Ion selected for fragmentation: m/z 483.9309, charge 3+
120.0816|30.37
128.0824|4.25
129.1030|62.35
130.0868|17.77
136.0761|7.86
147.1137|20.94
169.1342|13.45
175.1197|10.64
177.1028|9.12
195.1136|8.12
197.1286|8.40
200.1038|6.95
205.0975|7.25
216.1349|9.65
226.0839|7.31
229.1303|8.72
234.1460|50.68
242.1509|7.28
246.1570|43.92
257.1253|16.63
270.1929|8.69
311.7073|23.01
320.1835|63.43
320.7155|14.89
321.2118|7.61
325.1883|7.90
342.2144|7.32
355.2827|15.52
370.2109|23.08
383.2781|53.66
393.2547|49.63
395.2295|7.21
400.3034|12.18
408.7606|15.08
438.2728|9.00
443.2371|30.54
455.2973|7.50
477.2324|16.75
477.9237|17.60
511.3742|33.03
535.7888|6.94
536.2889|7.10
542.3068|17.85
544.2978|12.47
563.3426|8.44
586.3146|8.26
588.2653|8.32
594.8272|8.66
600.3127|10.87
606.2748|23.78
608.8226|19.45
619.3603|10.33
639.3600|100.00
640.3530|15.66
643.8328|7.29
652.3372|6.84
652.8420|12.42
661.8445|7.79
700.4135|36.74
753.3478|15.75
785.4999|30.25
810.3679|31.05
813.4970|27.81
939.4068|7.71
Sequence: RLLKEGFENESK
Estimated probability: 0.99
Calculated monoisotopic mass: 1448.7623 Da
Share of listed intensity explained: 44%
Bonds covered: 10 of 11
From protein: Guanylate-binding protein 2 (GBP2, P32456)
Observed mass: 1448.771 Da
Residues the ladder does not order: R1-L2
Annotation:
120.0816|30.37 immonium F
128.0824|4.25 unknown
129.1030|62.35 y1-H2O
130.0868|17.77 y1-NH3
136.0761|7.86 unknown
147.1137|20.94 y1
169.1342|13.45 unknown
175.1197|10.64 unknown
177.1028|9.12 unknown
195.1136|8.12 unknown
197.1286|8.40 unknown
200.1038|6.95 unknown
205.0975|7.25 unknown
216.1349|9.65 y2-H2O
226.0839|7.31 unknown
229.1303|8.72 unknown
234.1460|50.68 y2
242.1509|7.28 unknown
246.1570|43.92 unknown
257.1253|16.63 unknown
270.1929|8.69 b2
311.7073|23.01 b5-H2O(2+)
320.1835|63.43 unknown
320.7155|14.89 b5(2+)
321.2118|7.61 unknown
325.1883|7.90 unknown
342.2144|7.32 unknown
355.2827|15.52 a3
370.2109|23.08 unknown
383.2781|53.66 b3
393.2547|49.63 unknown
395.2295|7.21 unknown
400.3034|12.18 unknown
408.7606|15.08 unknown
438.2728|9.00 unknown
443.2371|30.54 unknown
455.2973|7.50 unknown
477.2324|16.75 y4
477.9237|17.60 precursor-H2O(3+)
511.3742|33.03 b4
535.7888|6.94 b9-NH3(2+)
536.2889|7.10 b9-NH3(2+) iso1
542.3068|17.85 unknown
544.2978|12.47 b9(2+)
563.3426|8.44 unknown
586.3146|8.26 unknown
588.2653|8.32 y5-H2O
594.8272|8.66 unknown
600.3127|10.87 b10-NH3(2+)
606.2748|23.78 y5
608.8226|19.45 b10(2+)
619.3603|10.33 unknown
639.3600|100.00 unknown
640.3530|15.66 unknown
643.8328|7.29 b11-NH3(2+)
652.3372|6.84 b11(2+)
652.8420|12.42 unknown
661.8445|7.79 unknown
700.4135|36.74 unknown
753.3478|15.75 y6
785.4999|30.25 unknown
810.3679|31.05 y7
813.4970|27.81 unknown
939.4068|7.71 y8

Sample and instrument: Taxon: Homo sapiens. Acquired with HCD fragmentation.